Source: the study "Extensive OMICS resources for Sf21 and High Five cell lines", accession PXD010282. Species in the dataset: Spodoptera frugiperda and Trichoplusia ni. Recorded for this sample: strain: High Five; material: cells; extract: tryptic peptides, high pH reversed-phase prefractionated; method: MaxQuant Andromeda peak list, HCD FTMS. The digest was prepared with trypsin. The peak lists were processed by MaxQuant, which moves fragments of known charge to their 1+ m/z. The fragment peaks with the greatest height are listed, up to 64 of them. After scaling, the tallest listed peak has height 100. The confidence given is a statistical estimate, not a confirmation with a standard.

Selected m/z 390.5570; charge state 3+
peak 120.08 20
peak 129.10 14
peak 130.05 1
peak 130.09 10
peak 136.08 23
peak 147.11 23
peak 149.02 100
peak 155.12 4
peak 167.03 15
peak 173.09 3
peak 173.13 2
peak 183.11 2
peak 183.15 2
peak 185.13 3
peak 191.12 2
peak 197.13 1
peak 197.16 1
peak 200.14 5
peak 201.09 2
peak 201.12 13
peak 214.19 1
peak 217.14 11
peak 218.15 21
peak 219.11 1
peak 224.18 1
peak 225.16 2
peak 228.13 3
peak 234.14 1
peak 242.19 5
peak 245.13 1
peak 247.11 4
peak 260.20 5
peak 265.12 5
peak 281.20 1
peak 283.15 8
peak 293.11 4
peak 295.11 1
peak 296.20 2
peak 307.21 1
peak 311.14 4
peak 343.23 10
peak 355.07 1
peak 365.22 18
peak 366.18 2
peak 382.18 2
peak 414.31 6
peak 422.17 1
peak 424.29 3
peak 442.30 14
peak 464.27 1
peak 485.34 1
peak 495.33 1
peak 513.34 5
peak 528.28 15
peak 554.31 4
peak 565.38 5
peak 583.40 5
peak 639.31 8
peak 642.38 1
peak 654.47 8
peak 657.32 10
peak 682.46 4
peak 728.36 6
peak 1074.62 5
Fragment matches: 147.11 -> y1 | 136.08 -> imm(Y) | 218.15 -> y2 | 120.08 -> imm(F) | 365.22 -> y3 | 528.28 -> y4 | 129.10 -> y1-H2O | 442.30 -> b4 | 201.12 -> y2-NH3 | 657.32 -> y5 | 343.23 -> b3 | 130.09 -> y1-NH3 | 639.31 -> y5-H2O | 283.15 -> int. YF-CO | 728.36 -> y6 | 414.31 -> a4 | 242.19 -> b2 | 513.34 -> b5 | 200.14 -> y2-H2O | 265.12 -> int. EY-CO | 311.14 -> int. YF | 293.11 -> int. EY | 424.29 -> b4-H2O | 173.09 -> int. AE-CO | 191.12 -> int. FA-CO | 201.09 -> int. AE | 183.11 -> y3++ | 225.16 -> b2-NH3 | 382.18 -> int. YFA | 642.38 -> b6 | 219.11 -> int. FA | 485.34 -> a5 | 495.33 -> b5-H2O | 224.18 -> b2-H2O | 214.19 -> a2
Assignment: KLTVAEYFAK
How sure: confident, 99%
PTMs: none | Monoisotopic mass: 1168.6492 Da | Explained intensity: 57% | Backbone bonds with an ion: 8 of 9 | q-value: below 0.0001 | Taxon: Trichoplusia ni | Observed mass: 1168.649 Da | Order taken from the database: K1-L2